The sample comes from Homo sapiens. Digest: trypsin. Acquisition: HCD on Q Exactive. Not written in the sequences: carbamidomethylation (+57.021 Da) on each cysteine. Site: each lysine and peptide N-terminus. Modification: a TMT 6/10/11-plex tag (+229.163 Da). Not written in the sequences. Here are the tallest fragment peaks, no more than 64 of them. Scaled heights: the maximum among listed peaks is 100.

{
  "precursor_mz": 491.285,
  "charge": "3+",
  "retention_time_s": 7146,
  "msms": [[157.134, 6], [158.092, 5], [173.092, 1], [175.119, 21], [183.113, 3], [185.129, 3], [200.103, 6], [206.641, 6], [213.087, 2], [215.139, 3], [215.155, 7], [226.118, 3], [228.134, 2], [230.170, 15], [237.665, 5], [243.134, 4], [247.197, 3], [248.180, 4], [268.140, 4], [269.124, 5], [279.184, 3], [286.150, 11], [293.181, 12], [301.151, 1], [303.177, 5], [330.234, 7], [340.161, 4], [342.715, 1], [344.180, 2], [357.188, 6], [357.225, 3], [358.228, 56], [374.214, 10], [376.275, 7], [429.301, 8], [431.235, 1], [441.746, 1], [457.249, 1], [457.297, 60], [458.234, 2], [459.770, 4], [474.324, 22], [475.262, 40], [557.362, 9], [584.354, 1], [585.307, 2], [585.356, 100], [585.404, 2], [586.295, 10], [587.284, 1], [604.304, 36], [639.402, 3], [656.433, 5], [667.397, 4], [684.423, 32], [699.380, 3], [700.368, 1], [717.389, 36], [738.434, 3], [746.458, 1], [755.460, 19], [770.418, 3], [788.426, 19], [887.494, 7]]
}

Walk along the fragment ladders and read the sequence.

The precursor at m/z 491.285, charge 3+, has a neutral mass of 1470.833 Da.

From a start of water plus a proton (19.018), the y ions read from the C-terminal end:
y1 175.119: +156.101 = R
y2 303.177: +128.058 = Q
y3 374.214: +71.037 = A
y4 475.262: +101.048 = T
y5 604.304: +129.042 = E
y6 717.389: +113.085 = L/I
y7 788.426: +71.037 = A
y8 887.494: +99.068 = V
The last y ion falls 584.35 short of MH+, which corresponds to an unassigned stretch

Here is the b series, read from the N-terminus and starting from a proton (1.007):
b1 358.228: +357.221 = Q with the terminal +229.16
b2 457.297: +99.069 = V
b3 585.356: +128.059 = Q
b4 684.423: +99.067 = V
b5 755.460: +71.037 = A

The matched peptide reads QVQVALETAQR and has a calculated mass of 1470.836 Da. The steps do not tell L from I, so the letters chosen there are not shown by the ladders.

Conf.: near certain, 99%
Identified fragments: 175.12 = y(1), 303.18 = y(2), 374.21 = y(3), 475.26 = y(4), 604.30 = y(5), 717.39 = y(6), 788.43 = y(7), 887.49 = y(8), 358.23 = b(1), 457.30 = b(2), 585.36 = b(3), 684.42 = b(4), 755.46 = b(5), 158.09 = y(1)-NH3, 286.15 = y(2)-NH3, 357.19 = y(3)-NH3, 457.25 = y(4)-H2O, 458.23 = y(4)-NH3, 586.30 = y(5)-H2O, 699.38 = y(6)-H2O, 700.37 = y(6)-NH3, 770.42 = y(7)-H2O, 667.40 = b(4)-NH3, 738.43 = b(5)-NH3, 330.23 = a(1), 429.30 = a(2), 557.36 = a(3), 656.43 = a(4), 157.13 = internal-AL-CO, 173.09 = internal-TA, 185.13 = internal-AL, 200.10 = internal-AQ, 215.14 = internal-LE-CO, 228.13 = internal-VQ, 243.13 = internal-LE, 301.15 = internal-TAQ, 344.18 = internal-LET, 230.17 = cleaved tag